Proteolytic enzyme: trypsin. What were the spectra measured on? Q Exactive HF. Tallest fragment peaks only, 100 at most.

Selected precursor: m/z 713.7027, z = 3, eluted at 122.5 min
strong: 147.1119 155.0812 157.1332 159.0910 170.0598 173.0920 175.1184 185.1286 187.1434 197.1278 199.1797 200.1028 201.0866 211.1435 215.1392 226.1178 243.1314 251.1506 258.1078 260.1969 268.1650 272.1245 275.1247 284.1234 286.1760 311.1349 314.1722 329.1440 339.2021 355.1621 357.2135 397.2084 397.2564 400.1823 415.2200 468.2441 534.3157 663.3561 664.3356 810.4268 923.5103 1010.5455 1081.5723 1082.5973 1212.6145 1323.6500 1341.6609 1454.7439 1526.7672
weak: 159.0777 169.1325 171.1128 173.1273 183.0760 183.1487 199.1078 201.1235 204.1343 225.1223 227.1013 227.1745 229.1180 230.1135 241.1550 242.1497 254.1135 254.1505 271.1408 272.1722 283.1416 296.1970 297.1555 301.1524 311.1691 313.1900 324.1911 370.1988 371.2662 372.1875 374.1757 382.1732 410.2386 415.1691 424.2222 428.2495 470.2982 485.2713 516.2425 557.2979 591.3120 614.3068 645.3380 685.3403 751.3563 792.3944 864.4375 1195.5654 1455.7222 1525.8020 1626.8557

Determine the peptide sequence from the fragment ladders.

The precursor m/z of 713.7027 at charge 3+ translates to a neutral mass of 2138.086 Da.

y series | from C-terminus | start H2O + H+ (19.018):
y1 147.1119: +128.0941 = K
y2 260.1969: +113.0850 = L/I
y3 397.2564: +137.0595 = H
y4 534.3157: +137.0593 = H
y5 663.3561: +129.0404 = E
y6 810.4268: +147.0707 = F
y7 923.5103: +113.0835 = L/I
y8 1010.5455: +87.0352 = S
y9 1081.5723: +71.0268 = A
y10 1212.6145: +131.0422 = M
y11 1341.6609: +129.0464 = E
y12 1454.7439: +113.0830 = L/I
Gap between the last y ion and the whole peptide (MH+): 684.35 = an open gap

The b ladder begins at 1.007 (a proton) and is read from the N-terminus:
b? 258.1078: +257.1005 = a gap that could be A + W, or C(+57.02) + P, or E + Q
b? 329.1440: +71.0362 = A
b? 400.1823: +71.0383 = A
b? 614.3068: +214.1245 = a gap that could be L/I + T
b? 685.3403: +71.0335 = A

These steps get as far as [257.1005]AA[214.1245]ALEMASLFEHHLK, leaving the gaps open. Mass does not tell L from I, so L stands for either.

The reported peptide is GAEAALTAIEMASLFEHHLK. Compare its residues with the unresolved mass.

GAE weighs 257.101, for the gap of 257.1005.
LT weighs 214.132, for the gap of 214.1245.
Its calculated mass is 2138.083 Da, and the precursor gives 2138.086.

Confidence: 99%
Identified fragments:
ion	m/z
y1	147.1119
y2	260.1969
y3	397.2564
y4	534.3157
y5	663.3561
y6	810.4268
y7	923.5103
y8	1010.5455
y9	1081.5723
y10	1212.6145
y11	1341.6609
y12	1454.7439
y13	1525.8020
y14	1626.8557
b3	258.1078
b4	329.1440
b5	400.1823
b7	614.3068
b8	685.3403
y5-H2O	645.3380
y6-NH3++	397.2084
y11-H2O	1323.6500
b4-H2O	311.1349
b5-H2O	382.1732
a3	230.1135
a4	301.1524
a5	372.1875
AEA-H2O internal	254.1135
ALT-H2O internal	268.1650
AEA internal	272.1245
ALT internal	286.1760
AIE internal	314.1722
AALT internal	357.2135
IEM internal	374.1757
TAIE internal	415.2200